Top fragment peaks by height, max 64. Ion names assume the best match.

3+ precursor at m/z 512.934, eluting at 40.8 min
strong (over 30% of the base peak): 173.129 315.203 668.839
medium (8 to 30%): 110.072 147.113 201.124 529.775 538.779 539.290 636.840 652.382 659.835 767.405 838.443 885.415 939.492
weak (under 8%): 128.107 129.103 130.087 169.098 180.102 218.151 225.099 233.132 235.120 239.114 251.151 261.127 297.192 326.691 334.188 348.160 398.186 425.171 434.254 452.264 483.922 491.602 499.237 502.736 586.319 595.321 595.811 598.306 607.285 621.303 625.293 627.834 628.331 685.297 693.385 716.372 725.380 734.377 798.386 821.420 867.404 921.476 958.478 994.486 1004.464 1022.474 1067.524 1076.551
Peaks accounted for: 147.113: y(1)+, 218.151: y(2)+, 315.203: y(3)+, 452.264: y(4)+, 539.290: y(5)+, 652.382: y(6)+, 326.691: y(6)++, 767.405: y(7)+, 838.443: y(8)+, 939.492: y(9)+, 1076.551: y(10)+, 538.779: y(10)++, 595.321: y(11)++, 668.839: y(12)++, 725.380: y(13)++, 483.922: y(13)+++, 201.124: b(2)+, 348.160: b(3)+, 598.306: b(5)+, 885.415: b(8)+, 129.103: y(1)-H2O+, 130.087: y(1)-NH3+, 297.192: y(3)-H2O+, 434.254: y(4)-H2O+, 821.420: y(8)-NH3+, 921.476: y(9)-H2O+, 529.775: y(10)-H2O++, 586.319: y(11)-H2O++, 636.840: y(12)-CH4SO++, 659.835: y(12)-H2O++, 693.385: y(13)-CH4SO++, 716.372: y(13)-H2O++, 867.404: b(8)-H2O+, 1067.524: b(10)-H2O+, 173.129: a(2)+, 491.602: precursor-CH4SO+++, 169.098: int PA, 225.099: int SH, 233.132: int LM[+15.9949]-CO, 235.120: int HP, 239.114: int HT, 251.151: int LH, 261.127: int LM[+15.9949], 398.186: int M[+15.9949]LH, 499.237: int M[+15.9949]LHT, 110.072: imm. H
Interpretation: SLM[+15.9949]LHTADISHPAK
Assignment confidence: near certain
Mods: oxidation on M3; Calculated mass: 1535.7766 Da; Protein: Dual specificity calcium/calmodulin-dependent 3',5'-cyclic nucleotide phosphodiesterase 1C (PDE1C, Q14123); Neutral mass: 1535.780 Da; Order not shown by the fragments: none

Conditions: This sample is of Homo sapiens origin. The fragments were produced by HCD.